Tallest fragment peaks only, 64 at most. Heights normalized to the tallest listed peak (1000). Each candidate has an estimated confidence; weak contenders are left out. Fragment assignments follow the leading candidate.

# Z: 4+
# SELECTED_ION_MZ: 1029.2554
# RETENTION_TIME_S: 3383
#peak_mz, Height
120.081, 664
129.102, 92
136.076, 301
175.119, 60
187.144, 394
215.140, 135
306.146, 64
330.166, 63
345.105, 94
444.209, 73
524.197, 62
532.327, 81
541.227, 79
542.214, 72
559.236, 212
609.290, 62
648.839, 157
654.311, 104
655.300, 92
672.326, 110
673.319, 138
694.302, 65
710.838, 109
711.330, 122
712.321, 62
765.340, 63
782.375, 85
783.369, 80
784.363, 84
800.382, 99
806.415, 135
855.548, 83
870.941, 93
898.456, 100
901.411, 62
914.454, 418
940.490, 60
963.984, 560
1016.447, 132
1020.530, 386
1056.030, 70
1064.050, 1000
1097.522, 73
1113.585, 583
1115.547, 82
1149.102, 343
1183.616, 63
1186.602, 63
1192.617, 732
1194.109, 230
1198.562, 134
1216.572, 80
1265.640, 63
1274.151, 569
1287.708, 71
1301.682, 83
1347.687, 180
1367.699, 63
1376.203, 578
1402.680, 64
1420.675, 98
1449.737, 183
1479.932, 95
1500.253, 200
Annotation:
ion	m/z
y1+	175.119
y8+	898.456
y11++	648.839
y14++	806.415
y15++	870.941
y16++	914.454
y17++	963.984
y18++	1020.530
y19++	1064.050
y20++	1113.585
y21++	1149.102
y22++	1192.617
y23++	1274.151
y24++	1347.687
y25++	1376.203
y26++	1449.737
y27++	1500.253
b2+	215.140
b3+	330.166
b4+	444.209
b5+	559.236
b6+	672.326
b8+	800.382
b9+	901.411
b10+	1016.447
b12+	1216.572
b14+	1420.675
y22-H2O++	1183.616
y23-NH3++	1265.640
y25-NH3++	1367.699
b5-H2O+	541.227
b5-NH3+	542.214
b6-H2O+	654.311
b6-NH3+	655.300
b7-H2O+	711.330
b7-NH3+	712.321
b8-H2O+	782.375
b11-H2O+	1097.522
b12-H2O+	1198.562
a2+	187.144
internal TFG	306.146
internal DND	345.105
immonium F	120.081
immonium Y	136.076
Peptide candidates:
  TIDNDLGATDVTFGFYSAVSIVSESLDRLETTANAHQR: almost certain
Molecular formula: C177H277N49O64
Share of listed intensity explained: 85%
Cleavages seen: 25 of 37
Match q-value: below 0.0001
Source protein: ATP-dependent 6-phosphofructokinase (pfkA, B2UL30)
Location: 139-176
Taxon: Akkermansia muciniphila
Residues the ladder does not order: T1-I2, G7-A8, S25-D27, R28-E30, T31-Q37

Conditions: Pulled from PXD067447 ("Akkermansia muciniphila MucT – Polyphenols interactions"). Biological source: Akkermansia muciniphila ATCC BAA-835. Sample conditions: strain: MucT (ATCC BAA-835); material: cells; medium: basal medium; treatment: vehicle control; time: 12 h. Digestion of the proteins employed trypsin. Precursors were fragmented using HCD; instrument: Orbitrap Exploris 480.